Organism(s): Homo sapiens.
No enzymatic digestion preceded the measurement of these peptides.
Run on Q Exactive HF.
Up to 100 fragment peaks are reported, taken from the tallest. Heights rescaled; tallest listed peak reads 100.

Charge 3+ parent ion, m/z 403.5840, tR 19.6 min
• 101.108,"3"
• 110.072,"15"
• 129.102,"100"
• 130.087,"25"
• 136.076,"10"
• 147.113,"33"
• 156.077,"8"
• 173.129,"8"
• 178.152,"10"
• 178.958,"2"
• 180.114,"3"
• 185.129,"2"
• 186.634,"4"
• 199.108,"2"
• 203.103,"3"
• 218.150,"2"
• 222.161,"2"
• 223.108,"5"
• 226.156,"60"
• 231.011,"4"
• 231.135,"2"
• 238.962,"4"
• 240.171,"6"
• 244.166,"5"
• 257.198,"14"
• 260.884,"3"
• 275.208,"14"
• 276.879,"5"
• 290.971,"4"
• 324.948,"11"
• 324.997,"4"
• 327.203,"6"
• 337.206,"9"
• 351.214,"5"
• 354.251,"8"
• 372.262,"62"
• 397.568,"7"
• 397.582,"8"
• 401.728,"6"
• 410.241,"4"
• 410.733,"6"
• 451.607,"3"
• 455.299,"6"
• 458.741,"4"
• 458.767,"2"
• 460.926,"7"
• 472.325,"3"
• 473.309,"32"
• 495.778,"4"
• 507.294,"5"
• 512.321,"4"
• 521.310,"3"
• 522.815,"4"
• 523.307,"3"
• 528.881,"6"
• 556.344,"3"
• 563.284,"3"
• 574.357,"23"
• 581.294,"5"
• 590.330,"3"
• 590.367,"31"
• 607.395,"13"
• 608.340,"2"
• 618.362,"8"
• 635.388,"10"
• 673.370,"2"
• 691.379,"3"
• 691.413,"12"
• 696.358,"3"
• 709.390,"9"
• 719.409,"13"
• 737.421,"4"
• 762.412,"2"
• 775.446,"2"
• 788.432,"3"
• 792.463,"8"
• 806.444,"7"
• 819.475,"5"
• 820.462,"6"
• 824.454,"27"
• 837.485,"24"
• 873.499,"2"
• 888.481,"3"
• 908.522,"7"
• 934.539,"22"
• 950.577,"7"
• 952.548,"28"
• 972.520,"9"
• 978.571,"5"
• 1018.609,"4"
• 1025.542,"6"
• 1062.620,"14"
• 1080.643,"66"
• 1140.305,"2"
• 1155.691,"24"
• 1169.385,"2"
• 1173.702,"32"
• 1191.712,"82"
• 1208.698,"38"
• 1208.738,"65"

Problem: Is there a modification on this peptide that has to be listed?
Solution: No, none.

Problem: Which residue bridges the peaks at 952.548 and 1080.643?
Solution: Gap: 128.095 | Match: lysine (K) | Residue mass: 128.095

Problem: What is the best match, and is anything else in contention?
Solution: KKKSYTTPKK 99%

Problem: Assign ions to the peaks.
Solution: 101.108 a1, 129.102 b2^2, 130.087 y1-NH3, 136.076 imm Y, 147.113 y1, 186.634 y3^2, 199.108 TP internal, 203.103 TT internal, 226.156 PK internal, 240.171 b2-NH3, 257.198 b2, 275.208 y2, 327.203 TPK internal, 354.251 y3-H2O, 372.262 y3, 397.582 precursor-H2O^3, 410.241 b7-H2O^2, 410.733 b7-NH3^2, 455.299 b4-NH3, 458.767 b8-H2O^2, 472.325 b4, 473.309 y4, 507.294 KKSY internal, 522.815 b9-H2O^2, 523.307 b9-NH3^2, 556.344 y5-H2O, 574.357 y5, 607.395 a5, 618.362 b5-NH3, 635.388 b5, 719.409 b6-NH3, 737.421 y6, 806.444 y7-H2O, 819.475 b7-H2O, 820.462 b7-NH3, 824.454 y7, 837.485 b7, 934.539 b8, 952.548 y8, 1080.643 y9, 1208.738 precursor

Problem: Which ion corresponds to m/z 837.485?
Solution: m/z: 837.485 | Ion: b7 | Description: the first 7 residues (KKKSYTT), charge 1+

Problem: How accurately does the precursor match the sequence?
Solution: Error +1.1 ppm vs. calculated m/z 403.5836.